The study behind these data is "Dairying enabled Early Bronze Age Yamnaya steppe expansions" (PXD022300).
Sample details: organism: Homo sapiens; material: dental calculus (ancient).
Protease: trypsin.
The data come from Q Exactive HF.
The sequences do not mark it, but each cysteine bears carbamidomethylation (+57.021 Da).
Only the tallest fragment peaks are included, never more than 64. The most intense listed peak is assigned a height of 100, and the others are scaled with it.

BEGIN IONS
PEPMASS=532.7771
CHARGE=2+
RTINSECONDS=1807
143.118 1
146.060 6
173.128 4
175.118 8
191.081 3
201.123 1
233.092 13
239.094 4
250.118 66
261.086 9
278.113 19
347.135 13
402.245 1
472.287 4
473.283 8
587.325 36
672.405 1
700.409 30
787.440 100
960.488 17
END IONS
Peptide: NYSINANLR
Posterior probability: 0.99
Modifications: none
Matched intensity: 86%
Neutral mass: 1063.540 Da
Stretches of unproven order: N1-Y2, N7-L8
Ion assignments: y7 at 787.440 | a2 at 250.118 | y5 at 587.325 | y6 at 700.409 | b2 at 278.113 | b3-H2O at 347.135 | b2-NH3 at 261.086 | y4 at 473.283 | y1 at 175.118 | internal SI-CO at 173.128 | internal SI at 201.123 | y3 at 402.245